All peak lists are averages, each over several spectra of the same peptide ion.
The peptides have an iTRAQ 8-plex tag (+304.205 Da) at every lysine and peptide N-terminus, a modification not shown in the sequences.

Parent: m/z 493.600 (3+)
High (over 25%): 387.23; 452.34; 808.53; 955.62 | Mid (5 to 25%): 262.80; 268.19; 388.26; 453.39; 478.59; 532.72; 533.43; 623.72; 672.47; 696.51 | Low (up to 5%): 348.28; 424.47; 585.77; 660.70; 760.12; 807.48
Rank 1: FWGLFHPDR (99%)
Modified residues: only the fixed ones
Chemical formula: C65[13C]7H99N18[15N]O15
Calculated monoisotopic mass: 1477.7773 Da
Explained intensity: 75%
Source protein: Glucan endo-1,3-beta-glucosidase, acidic isoform (BG2, P33157)
Species: Arabidopsis thaliana
Residues whose order the peaks leave open: W2-G3, P7-R9
Peaks accounted for:
- y4^2, 262.80
- b3^2, 348.28
- y3, 387.23
- y3 isotope, 388.26
- a1, 424.47
- b1, 452.34
- b1 isotope, 453.39
- b5^2, 478.59
- b4, 808.53
- b5, 955.62

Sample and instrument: The sample derives from Arabidopsis thaliana. For these spectra the fragmentation method was CID. MS2 resolution: low (0.5 m/z tolerance).